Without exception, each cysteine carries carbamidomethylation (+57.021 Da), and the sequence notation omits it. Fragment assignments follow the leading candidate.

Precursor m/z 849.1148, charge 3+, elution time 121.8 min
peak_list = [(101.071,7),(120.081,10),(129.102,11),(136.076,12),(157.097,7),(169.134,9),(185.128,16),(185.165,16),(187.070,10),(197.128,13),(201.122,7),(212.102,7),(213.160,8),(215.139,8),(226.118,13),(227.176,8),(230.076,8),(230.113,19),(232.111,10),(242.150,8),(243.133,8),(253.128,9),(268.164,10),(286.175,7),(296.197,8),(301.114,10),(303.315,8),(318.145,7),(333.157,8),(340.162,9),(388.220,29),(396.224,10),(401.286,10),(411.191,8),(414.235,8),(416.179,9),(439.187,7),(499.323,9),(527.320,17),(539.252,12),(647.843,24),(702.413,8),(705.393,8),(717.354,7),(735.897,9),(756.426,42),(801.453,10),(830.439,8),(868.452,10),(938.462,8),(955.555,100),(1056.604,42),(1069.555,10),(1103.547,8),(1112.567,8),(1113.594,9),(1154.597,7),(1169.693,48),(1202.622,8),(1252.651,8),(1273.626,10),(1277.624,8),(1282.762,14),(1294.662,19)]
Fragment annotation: 101.071 immonium Q; 120.081 immonium F; 129.102 y1-H2O; 136.076 immonium Y; 226.118 internal APG; 301.114 internal AND; 318.145 b3-H2O; 340.162 internal PQN; 388.220 y4; 396.224 internal AQPV; 647.843 y13^2+; 756.426 y8; 938.462 b8; 1069.555 y11; 1294.662 y13
Peptide call: YTANDFILISLPQNAQPVTAPGSK
Assignment confidence: possible
Measured neutral mass: 2544.323 Da

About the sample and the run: Proteolysis: trypsin. Fragmentation type: HCD.